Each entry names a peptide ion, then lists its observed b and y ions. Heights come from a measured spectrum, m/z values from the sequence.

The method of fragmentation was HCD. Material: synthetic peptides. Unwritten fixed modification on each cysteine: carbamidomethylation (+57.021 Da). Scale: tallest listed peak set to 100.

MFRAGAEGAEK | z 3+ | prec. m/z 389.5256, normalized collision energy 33
147.1128  100 <y1>
174.0999  2 <y3 2+>
276.1554  28 <y2>
347.1925  15 <y3>
404.2140  58 <y4>
435.2173  5 <b3>
444.7303  27 <y9 2+>
506.2544  3 <b4>
518.2645  96 <y10 2+>
533.2566  13 <y5>
563.2759  17 <b5>
634.3130  24 <b6>
661.3151  6 <y7>
763.3556  3 <b7>
820.3770  5 <b8>
891.4141  5 <b9>

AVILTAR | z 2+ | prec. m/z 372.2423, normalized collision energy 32
171.1128  33 <b2>
175.1190  27 <y1>
246.1561  6 <y2>
284.1969  4 <b3>
347.2037  44 <y3>
460.2878  73 <y4>
573.3719  100 <y5>
672.4403  2 <y6>

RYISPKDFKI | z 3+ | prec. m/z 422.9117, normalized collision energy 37
132.1019  32 <y1>
260.1969  17 <y2>
260.6476  3 <b4 2+>
320.1717  60 <b2>
407.2653  7 <y3>
430.7349  42 <b7 2+>
433.2558  62 <b3>
474.2816  3 <y8 2+>
504.2691  9 <b8 2+>
520.2878  100 <b4>
522.2922  7 <y4>
568.3166  2 <b9 2+>
617.3406  11 <b5>
650.3872  4 <y5>
745.4355  14 <b6>
747.4399  4 <y6>
860.4625  49 <b7>
1007.5309  3 <b8>